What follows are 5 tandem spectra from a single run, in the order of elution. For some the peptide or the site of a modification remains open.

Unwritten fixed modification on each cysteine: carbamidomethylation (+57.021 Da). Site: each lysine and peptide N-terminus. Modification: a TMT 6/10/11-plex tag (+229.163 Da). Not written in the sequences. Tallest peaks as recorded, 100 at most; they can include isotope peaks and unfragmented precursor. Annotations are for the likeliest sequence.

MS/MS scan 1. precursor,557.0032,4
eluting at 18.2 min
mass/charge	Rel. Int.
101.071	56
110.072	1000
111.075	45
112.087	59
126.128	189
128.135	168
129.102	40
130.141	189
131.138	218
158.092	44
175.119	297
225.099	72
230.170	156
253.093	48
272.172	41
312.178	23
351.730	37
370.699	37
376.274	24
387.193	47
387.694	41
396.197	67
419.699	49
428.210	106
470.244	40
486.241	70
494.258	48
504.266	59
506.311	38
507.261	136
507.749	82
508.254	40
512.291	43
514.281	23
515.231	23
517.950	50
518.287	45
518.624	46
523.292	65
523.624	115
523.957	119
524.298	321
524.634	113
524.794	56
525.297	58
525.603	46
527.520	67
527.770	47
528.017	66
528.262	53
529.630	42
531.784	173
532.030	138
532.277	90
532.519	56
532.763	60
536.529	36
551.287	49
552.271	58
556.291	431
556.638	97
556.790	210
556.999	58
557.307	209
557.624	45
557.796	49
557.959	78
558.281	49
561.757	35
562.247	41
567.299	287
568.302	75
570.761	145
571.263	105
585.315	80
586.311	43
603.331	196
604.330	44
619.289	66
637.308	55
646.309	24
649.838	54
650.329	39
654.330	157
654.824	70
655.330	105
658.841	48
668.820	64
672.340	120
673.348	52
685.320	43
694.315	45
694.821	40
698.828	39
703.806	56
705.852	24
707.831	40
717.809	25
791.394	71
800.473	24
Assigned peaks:
- imm. H, 110.072
- imm. H isotope, 111.075
- imm. R-17, 112.087
- tag reporter, 126.128
- tag reporter, 128.135
- tag reporter, 130.141
- tag reporter, 131.138
- y1-17, 158.092
- y1, 175.119
- HS internal, 225.099
- whole tag, 230.170
- HD internal, 253.093
- y2, 312.178
- b5^2+, 370.699
- y7-18^2+, 387.193
- y7-18^2+ isotope, 387.694
- y7^2+, 396.197
- b6-17^2+, 419.699
- b6^2+, 428.210
- y4, 470.244
- y9^2+, 494.258
- parent-98^4+, 532.519
- y5, 567.299
- y5 isotope, 568.302
- b9-98^2+, 570.761
- b9-98^2+ isotope, 571.263
- b4-18, 585.315
- b4-17, 586.311
- b4, 603.331
- b4 isotope, 604.330
- b10-98^2+, 619.289
- y6-17, 637.308
- y6, 654.330
- y6 isotope, 655.330
- b11-98^2+, 668.820
- y13-98^2+, 694.315
- y13-98^2+ isotope, 694.821
- b11^2+, 717.809
- y7, 791.394
Leading candidate: STANHDSES[Phospho]PVHSPSAHR
Match probability: 85%
Other contenders: STANHDS[Phospho]ESPVHSPSAHR 15%
The doubt is over which residue is modified.
Modifications: phosphorylation on S9
Mass error: -1.1 ppm
Explained intensity: 50%
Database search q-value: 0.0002
Protein: Lysosomal-trafficking regulator (Lyst, P97412)
Measured neutral mass: 2223.984 Da
Residues the ladder does not order: S1-N4, S7-S9, P10-V11, S15-A16

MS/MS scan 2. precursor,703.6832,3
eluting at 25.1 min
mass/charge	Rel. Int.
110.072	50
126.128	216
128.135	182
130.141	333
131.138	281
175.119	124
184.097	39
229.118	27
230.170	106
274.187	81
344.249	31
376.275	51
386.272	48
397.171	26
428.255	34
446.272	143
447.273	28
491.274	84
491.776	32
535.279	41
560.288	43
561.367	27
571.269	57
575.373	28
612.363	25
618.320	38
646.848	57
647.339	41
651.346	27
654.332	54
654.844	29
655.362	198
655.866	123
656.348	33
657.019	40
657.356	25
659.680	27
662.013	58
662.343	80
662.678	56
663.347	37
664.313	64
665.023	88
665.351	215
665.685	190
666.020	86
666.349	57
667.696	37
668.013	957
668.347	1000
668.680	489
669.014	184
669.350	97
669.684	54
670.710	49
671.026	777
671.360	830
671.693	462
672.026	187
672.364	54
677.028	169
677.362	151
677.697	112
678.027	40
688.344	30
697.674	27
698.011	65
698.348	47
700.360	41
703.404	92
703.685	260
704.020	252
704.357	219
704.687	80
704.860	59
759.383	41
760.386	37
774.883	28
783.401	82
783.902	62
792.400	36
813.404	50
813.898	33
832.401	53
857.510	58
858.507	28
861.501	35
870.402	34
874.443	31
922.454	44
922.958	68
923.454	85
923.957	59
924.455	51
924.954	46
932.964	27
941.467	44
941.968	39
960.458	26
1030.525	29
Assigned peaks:
- tag reporter, 126.128
- tag reporter, 128.135
- tag reporter, 130.141
- tag reporter, 131.138
- y1, 175.119
- whole tag, 230.170
- b1, 386.272
- b5^2+, 428.255
- y4, 446.272
- y4 isotope, 447.273
- b7-98^2+, 491.274
- b7-98^2+ isotope, 491.776
- b3, 612.363
- y6, 618.320
- parent-98^3+, 671.026
- parent-98^3+ isotope, 671.360
- parent-98^3+ 2nd isotope, 671.693
- parent-98^3+ 3rd isotope, 672.026
- parent-18^3+, 697.674
- parent-17^3+, 698.011
- parent-17^3+ isotope, 698.348
- y15-98^2+, 700.360
- parent^3+, 703.685
- parent^3+ isotope, 704.020
- parent^3+ 2nd isotope, 704.357
- parent^3+ 3rd isotope, 704.687
- b13^2+, 774.883
- b14-98^2+, 783.401
- b14-98^2+ isotope, 783.902
- y17-98^2+, 813.404
- b14^2+, 832.401
- y9, 874.443
- y11, 1030.525
Leading candidate: RPESRGS[Phospho]GVNAAGDGTIR
Match probability: 85%
Other contenders: RPES[Phospho]RGSGVNAAGDGTIR 15%
The doubt is over which residue is modified.
Modifications: phosphorylation on S7
Mass error: -2.3 ppm
Explained intensity: 45%
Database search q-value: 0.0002
Protein: Protein-glutamine gamma-glutamyltransferase K (Tgm1, Q9JLF6)
Measured neutral mass: 2108.028 Da
Residues the ladder does not order: P2-E3, S4-R5, G6-S7, G8-V9, N10-A12, G15-I17

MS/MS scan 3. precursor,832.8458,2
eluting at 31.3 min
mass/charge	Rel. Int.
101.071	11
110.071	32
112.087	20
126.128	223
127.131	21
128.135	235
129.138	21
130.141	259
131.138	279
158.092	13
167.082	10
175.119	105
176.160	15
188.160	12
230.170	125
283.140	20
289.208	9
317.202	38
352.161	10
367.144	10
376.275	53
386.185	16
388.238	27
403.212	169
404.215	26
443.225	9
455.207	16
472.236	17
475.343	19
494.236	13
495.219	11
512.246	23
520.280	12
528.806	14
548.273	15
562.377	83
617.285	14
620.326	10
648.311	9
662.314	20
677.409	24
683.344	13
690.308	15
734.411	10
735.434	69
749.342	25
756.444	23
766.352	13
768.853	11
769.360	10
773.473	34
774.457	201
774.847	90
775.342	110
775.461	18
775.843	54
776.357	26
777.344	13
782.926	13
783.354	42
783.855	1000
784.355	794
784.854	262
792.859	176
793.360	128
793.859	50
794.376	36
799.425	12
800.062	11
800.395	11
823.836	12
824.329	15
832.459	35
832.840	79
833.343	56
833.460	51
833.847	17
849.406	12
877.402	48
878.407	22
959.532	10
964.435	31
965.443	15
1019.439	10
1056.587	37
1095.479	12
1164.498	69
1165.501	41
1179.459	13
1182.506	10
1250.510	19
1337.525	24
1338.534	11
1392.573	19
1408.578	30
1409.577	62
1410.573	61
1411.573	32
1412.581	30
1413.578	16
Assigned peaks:
- imm. Q, 101.071
- imm. R-17, 112.087
- tag reporter, 126.128
- tag reporter, 127.131
- tag reporter, 128.135
- tag reporter, 129.138
- tag reporter, 130.141
- tag reporter, 131.138
- y1-17, 158.092
- y1, 175.119
- whole tag, 230.170
- a1, 289.208
- b1, 317.202
- y3-17, 386.185
- b2, 388.238
- y3, 403.212
- y3 isotope, 404.215
- y4-98, 472.236
- a3, 520.280
- b3, 548.273
- b4, 662.314
- y6-98, 690.308
- b5, 749.342
- parent-98^2+, 783.855
- parent-98^2+ isotope, 784.355
- parent-98^2+ 2nd isotope, 784.854
- parent-18^2+, 823.836
- parent-17^2+, 824.329
- parent^2+, 832.840
- parent^2+ isotope, 833.343
- parent^2+ 2nd isotope, 833.847
- a6, 849.406
- b6, 877.402
- b6 isotope, 878.407
- b7, 964.435
- b7 isotope, 965.443
- y9-98, 1019.439
- b8, 1095.479
- b9-98, 1164.498
- b9-98 isotope, 1165.501
- y10-98, 1179.459
- y11-98, 1250.510
Leading candidate: SACNSQSMS[Phospho]PMR
Match probability: 99%
Modifications: phosphorylation on S9
Mass error: +3.0 ppm
Explained intensity: 68%
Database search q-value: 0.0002
Protein: Growth factor receptor-bound protein 14 (Grb14, Q9JLM9)
Measured neutral mass: 1663.677 Da
Residues the ladder does not order: P10-M11

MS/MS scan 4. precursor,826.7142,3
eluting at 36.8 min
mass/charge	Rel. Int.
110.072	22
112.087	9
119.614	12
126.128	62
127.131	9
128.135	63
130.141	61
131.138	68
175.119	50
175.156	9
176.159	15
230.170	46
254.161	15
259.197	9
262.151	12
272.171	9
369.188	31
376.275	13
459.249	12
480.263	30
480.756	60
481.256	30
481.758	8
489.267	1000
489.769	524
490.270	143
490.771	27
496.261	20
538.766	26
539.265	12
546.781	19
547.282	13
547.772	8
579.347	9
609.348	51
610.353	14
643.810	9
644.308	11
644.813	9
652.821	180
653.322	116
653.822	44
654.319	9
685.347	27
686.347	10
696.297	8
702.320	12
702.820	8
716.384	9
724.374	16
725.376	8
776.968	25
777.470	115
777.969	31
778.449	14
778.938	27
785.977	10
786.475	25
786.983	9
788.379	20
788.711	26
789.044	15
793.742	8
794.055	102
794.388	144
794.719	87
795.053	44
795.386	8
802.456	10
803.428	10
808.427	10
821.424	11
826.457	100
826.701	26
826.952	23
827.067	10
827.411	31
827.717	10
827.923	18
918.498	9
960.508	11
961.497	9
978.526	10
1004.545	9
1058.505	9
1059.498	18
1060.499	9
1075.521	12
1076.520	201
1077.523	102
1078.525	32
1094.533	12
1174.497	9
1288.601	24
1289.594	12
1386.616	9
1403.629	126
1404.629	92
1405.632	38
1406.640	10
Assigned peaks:
- imm. H, 110.072
- imm. R-17, 112.087
- tag reporter, 126.128
- tag reporter, 127.131
- tag reporter, 128.135
- tag reporter, 130.141
- tag reporter, 131.138
- y1, 175.119
- whole tag, 230.170
- PR internal, 254.161
- y2, 262.151
- DPR internal, 369.188
- y8-18^2+, 480.263
- y8-17^2+, 480.756
- y8-17^2+ isotope, 481.256
- y8-17^2+ 2nd isotope, 481.758
- y8^2+, 489.267
- y8^2+ isotope, 489.769
- y8^2+ 2nd isotope, 490.270
- y8^2+ 3rd isotope, 490.771
- y4, 496.261
- b7-98^2+, 538.766
- b7-98^2+ isotope, 539.265
- y9^2+, 546.781
- y9^2+ isotope, 547.282
- y5, 609.348
- y5 isotope, 610.353
- y11-18^2+, 643.810
- y11-17^2+, 644.308
- y11-17^2+ isotope, 644.813
- y11^2+, 652.821
- y11^2+ isotope, 653.322
- y11^2+ 2nd isotope, 653.822
- y11^2+ 3rd isotope, 654.319
- b4-98, 685.347
- b4-98 isotope, 686.347
- PDDPRD internal, 696.297
- b10-98^2+, 702.320
- b10-98^2+ isotope, 702.820
- PRDLPH internal, 716.384
- y6, 724.374
- y6 isotope, 725.376
- parent-98^3+, 794.055
- parent-98^3+ isotope, 794.388
- parent-98^3+ 2nd isotope, 794.719
- parent-98^3+ 3rd isotope, 795.053
- y8-17, 960.508
- b6-98, 961.497
- y9-17, 1075.521
- b7-98, 1076.520
- b7-98 isotope, 1077.523
- b7-98 2nd isotope, 1078.525
- b7, 1174.497
- b9-98, 1288.601
- b9-98 isotope, 1289.594
- b10-98, 1403.629
- b10-98 isotope, 1404.629
- b10-98 2nd isotope, 1405.632
- b10-98 3rd isotope, 1406.640
Leading candidate: S[Phospho]RDDLYDPDDPRDLPHSR
Match probability: 99%
Modifications: phosphorylation on S1
Mass error: +1.3 ppm
Explained intensity: 84%
Protein: Lipolysis-stimulated lipoprotein receptor (Lsr, Q99KG5)
Measured neutral mass: 2477.121 Da
Residues the ladder does not order: S1-D7, P8-D9, P11-R12, P15-H16

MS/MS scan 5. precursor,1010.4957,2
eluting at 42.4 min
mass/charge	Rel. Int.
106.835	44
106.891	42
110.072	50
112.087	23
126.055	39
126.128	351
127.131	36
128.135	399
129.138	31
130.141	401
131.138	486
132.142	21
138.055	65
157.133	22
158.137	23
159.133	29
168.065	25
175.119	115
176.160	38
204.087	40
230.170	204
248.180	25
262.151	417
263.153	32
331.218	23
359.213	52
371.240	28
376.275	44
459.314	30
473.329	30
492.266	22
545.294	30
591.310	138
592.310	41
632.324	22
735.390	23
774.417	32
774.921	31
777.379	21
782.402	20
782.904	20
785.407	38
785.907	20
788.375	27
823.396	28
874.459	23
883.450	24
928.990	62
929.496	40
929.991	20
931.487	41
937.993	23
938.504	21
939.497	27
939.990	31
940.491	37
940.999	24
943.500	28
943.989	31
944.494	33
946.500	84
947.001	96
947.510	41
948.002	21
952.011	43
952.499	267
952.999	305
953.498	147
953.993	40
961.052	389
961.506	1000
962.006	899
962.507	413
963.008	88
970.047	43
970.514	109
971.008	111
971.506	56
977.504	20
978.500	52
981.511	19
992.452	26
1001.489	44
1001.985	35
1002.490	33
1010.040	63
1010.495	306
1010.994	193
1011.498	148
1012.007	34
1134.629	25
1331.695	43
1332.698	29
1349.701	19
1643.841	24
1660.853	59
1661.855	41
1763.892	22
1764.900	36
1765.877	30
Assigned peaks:
- imm. R-17, 112.087
- tag reporter, 126.128
- tag reporter, 127.131
- tag reporter, 128.135
- tag reporter, 129.138
- tag reporter, 130.141
- tag reporter, 131.138
- tag reporter isotope, 132.142
- y1, 175.119
- whole tag, 230.170
- y2, 262.151
- y2 isotope, 263.153
- a1, 331.218
- b1, 359.213
- b2, 545.294
- y5, 591.310
- y5 isotope, 592.310
- b3, 632.324
- y7, 777.379
- y12-98^2+, 782.402
- y12-98^2+ isotope, 782.904
- b5-98, 788.375
- parent-98^2+, 961.506
- parent-98^2+ isotope, 962.006
- parent-98^2+ 2nd isotope, 962.507
- parent-98^2+ 3rd isotope, 963.008
- parent-18^2+, 1001.489
- parent-18^2+ isotope, 1001.985
- parent-18^2+ 2nd isotope, 1002.490
- parent^2+, 1010.495
- parent^2+ isotope, 1010.994
- parent^2+ 2nd isotope, 1011.498
- parent^2+ 3rd isotope, 1012.007
- y8, 1134.629
- b8-98, 1331.695
- b8-98 isotope, 1332.698
- b11-98, 1660.853
- b11-98 isotope, 1661.855
Leading candidate: EWSS[Phospho]SKADLTDSR
Match probability: 70%
Other contenders: EWSSS[Phospho]KADLTDSR 25%
The doubt is over which residue is modified.
Protein: Kinesin-like protein KIF13A (Kif13a, Q9EQW7)
Measured neutral mass: 2018.977 Da

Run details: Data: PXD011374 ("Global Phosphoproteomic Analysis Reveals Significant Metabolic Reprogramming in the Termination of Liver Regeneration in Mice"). Source organism: Mus musculus. Protease: trypsin. Peptides were fragmented with HCD and the spectra were recorded on Q Exactive Plus.